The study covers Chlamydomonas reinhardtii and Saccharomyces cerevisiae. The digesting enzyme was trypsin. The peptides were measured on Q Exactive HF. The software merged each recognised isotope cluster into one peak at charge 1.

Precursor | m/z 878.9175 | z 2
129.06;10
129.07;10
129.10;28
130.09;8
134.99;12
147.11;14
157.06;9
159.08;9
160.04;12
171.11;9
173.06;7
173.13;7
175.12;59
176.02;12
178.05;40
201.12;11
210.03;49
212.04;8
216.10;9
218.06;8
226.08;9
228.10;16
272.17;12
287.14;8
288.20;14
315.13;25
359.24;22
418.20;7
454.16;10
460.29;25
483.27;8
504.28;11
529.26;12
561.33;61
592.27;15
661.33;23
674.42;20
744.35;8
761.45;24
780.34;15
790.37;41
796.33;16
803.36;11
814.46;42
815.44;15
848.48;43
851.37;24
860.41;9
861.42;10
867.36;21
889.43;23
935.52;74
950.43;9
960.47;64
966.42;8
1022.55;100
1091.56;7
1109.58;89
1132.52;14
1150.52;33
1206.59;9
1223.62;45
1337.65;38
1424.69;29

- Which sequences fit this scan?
  ASSSSNNSSSSSITTALR
P(correct): 99%

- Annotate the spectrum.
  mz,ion
159.08,b2
173.13,int SI-CO
175.12,y1
201.12,int SI
228.10,b3-H2O
288.20,y2
315.13,b4-H2O
359.24,y3
460.29,y4
561.33,y5
674.42,y6
761.45,y7
848.48,y8
935.52,y9
1022.55,y10
1091.56,y11-H2O
1109.58,y11
1206.59,y12-NH3
1223.62,y12
1337.65,y13
1424.69,y14

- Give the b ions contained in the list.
  b2.

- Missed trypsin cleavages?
  None present.